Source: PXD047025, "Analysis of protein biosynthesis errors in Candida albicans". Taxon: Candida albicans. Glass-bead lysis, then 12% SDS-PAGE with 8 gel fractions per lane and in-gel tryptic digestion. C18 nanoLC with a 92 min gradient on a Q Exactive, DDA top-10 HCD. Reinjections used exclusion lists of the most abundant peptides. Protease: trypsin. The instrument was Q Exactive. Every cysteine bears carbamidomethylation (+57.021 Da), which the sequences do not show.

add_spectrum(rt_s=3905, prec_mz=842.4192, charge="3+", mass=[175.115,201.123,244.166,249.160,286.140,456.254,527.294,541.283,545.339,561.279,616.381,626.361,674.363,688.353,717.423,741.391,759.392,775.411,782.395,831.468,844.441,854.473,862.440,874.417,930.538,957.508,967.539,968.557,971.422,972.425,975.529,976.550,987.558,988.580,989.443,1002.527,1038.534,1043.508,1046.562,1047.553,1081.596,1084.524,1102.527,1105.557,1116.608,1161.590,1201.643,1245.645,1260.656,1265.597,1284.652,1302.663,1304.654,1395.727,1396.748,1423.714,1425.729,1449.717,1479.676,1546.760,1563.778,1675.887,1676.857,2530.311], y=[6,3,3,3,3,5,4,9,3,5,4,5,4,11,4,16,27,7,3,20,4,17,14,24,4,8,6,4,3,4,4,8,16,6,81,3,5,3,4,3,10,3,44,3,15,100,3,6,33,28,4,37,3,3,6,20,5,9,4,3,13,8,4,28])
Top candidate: FRQELTSLADVYIN(deam)DAFGTAHR, 99%
Elemental formula: C112H169N31O36
Calculated monoisotopic mass: 2524.2347 Da
Error: +0.4 ppm
Cleavages seen: 14 of 21
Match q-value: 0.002
Taxon: Candida albicans
Order not shown by the fragments: F1-E4, G18-R22
Fragment matches: 201.123 (int SL), 286.140 (int ADV), 527.294 (int RQEL), 541.283 (y5+), 561.279 (b4+), 674.363 (b5+), 688.353 (y6+), 759.392 (y7+), 775.411 (b6+), 862.440 (b7+), 874.417 (y8+), 957.508 (b8-H2O+), 972.425 (y9-NH3+), 975.529 (b8+), 989.443 (y9+), 1046.562 (b9+), 1084.524 (y10-H2O+), 1102.527 (y10+), 1161.590 (b10+), 1260.656 (b11+), 1265.597 (y11+), 1395.727 (a12+), 1423.714 (b12+), 1479.676 (y13+)